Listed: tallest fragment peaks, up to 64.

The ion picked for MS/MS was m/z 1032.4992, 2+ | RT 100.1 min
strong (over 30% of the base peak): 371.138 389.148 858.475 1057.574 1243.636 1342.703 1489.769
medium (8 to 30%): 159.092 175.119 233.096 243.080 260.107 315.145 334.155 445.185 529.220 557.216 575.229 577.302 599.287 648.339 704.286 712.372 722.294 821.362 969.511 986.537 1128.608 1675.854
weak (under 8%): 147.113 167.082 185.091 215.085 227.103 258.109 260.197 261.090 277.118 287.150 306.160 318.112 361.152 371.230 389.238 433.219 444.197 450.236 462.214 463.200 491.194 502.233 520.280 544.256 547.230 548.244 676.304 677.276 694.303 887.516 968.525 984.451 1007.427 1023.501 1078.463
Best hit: EMQWFVDAAQPLAGMEIK, 0.99
Intensity explained: 88%
Bond coverage: 15 of 17
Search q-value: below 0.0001
Protein match: Carbohydrate ABC transporter substrate-binding protein, CUT1 family (Pden_4387, A1BAA7)
Protein positions: 50-67
Taxon: Paracoccus denitrificans
Measured neutral mass: 2062.984 Da
Assignments:
147.113: y1+
159.092: imm(W)
233.096: a2+
243.080: b2-H2O+
258.109: internal DAA
260.107: internal MQ
260.197: y2+
261.090: b2+
287.150: internal QW-CO
306.160: internal WF-CO
315.145: internal QW
318.112: internal GME
334.155: internal WF
361.152: a3+
371.138: b3-H2O+
371.230: y3-H2O+
389.148: b3+
389.238: y3+
462.214: internal QWF
520.280: y4+
547.230: a4+
557.216: b4-H2O+
575.229: b4+
577.302: y5+
599.287: internal PLAGME
648.339: y6+
694.303: a5+
704.286: b5-H2O+
722.294: b5+
821.362: b6+
858.475: y8+
968.525: y9-H2O+
969.511: y9-NH3+
986.537: y9+
1007.427: b8+
1023.501: parent-H2O++
1057.574: y10+
1078.463: b9+
1128.608: y11+
1243.636: y12+
1342.703: y13+
1489.769: y14+
1675.854: y15+

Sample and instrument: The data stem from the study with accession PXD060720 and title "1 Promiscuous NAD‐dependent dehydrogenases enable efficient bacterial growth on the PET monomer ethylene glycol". The biological source of the sample is Paracoccus denitrificans SD1. Recorded for this sample: material: cells. Proteolysis was carried out with trypsin. Instrument: Orbitrap Exploris 480 (fragmentation by HCD).